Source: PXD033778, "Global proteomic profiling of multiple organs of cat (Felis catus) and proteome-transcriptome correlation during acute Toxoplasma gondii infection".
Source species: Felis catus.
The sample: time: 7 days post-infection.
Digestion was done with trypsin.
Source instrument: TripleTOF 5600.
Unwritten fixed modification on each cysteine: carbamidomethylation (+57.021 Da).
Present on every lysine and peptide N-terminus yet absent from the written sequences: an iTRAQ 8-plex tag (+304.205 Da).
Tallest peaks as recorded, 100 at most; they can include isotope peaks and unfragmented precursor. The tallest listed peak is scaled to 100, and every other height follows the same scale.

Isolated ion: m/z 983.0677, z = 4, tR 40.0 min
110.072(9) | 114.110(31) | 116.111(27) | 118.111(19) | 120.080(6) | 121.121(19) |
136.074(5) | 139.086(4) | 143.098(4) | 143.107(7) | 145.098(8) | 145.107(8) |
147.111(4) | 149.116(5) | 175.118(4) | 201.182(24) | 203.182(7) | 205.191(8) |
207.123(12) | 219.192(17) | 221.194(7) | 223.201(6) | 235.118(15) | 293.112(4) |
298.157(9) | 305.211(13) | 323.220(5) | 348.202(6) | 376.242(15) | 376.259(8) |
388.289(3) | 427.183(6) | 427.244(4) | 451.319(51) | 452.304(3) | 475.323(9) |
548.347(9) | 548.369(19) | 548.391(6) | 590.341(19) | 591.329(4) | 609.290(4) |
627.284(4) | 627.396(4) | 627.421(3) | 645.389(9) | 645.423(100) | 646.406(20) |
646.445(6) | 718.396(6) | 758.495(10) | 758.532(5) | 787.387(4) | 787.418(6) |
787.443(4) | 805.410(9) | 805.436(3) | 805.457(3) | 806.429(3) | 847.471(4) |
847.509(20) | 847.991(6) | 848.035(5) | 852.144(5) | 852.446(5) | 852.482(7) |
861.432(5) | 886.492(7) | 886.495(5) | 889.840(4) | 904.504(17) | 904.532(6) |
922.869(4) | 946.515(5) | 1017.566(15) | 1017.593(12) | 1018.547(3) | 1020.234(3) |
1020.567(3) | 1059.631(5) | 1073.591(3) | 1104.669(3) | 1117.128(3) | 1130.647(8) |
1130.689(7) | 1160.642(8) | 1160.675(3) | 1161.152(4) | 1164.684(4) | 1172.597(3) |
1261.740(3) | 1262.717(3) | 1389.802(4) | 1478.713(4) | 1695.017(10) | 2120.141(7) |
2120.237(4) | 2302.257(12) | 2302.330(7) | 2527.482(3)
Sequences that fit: {"AVDQSVLLMKPEAELSPHLVYELLPPK": "99%"}
Elemental formula: C160[13C]21H298N41[15N]3O49S
Calculated monoisotopic mass: 3928.2516 Da
Precursor mass error: -2.5 ppm
Matched intensity: 58%
Backbone bonds with an ion: 19 of 26
Protein: Pregnancy zone protein-like (PZP, A0ABI7YCX2)
Protein positions: 597-623
Order not fixed by the main ion series: M9-K10, P11-L15, P17-H18, Y21-E22
Annotation: 451.319 [y1] | 548.369 [y2] | 645.423 [y3] | 323.220 [y3^2] | 758.495 [y4] | 376.242 [b1] | 475.323 [b2] | 590.341 [b3] | 718.396 [b4] | 805.436 [b5] | 904.504 [b6] | 1017.593 [b7] | 1130.689 [b8] | 847.509 [b10^2] | 1117.128 [b15^2] | 1160.642 [b16^2] | 852.144 [b18^3] | 889.840 [b19^3] | 922.869 [b20^3] | 1020.234 [b22^3] | 787.418 [b5-H2O] | 886.492 [b6-H2O] | 2302.330 [b16-H2O] | 207.123 [int(PH-CO)] | 235.118 [int(PH)] | 293.112 [int(YE)] | 348.202 [int(PHL)] | 427.183 [int(PEAE)] | 110.072 [Imm-H] | 136.074 [Imm-Y] | 305.211 [tag ion] | 114.110 [reporter ion] | 116.111 [reporter ion] | 118.111 [reporter ion] | 121.121 [reporter ion] | 852.482 [b18^3+i] | 1020.567 [b22^3+i] | 1161.152 [b16^2+i]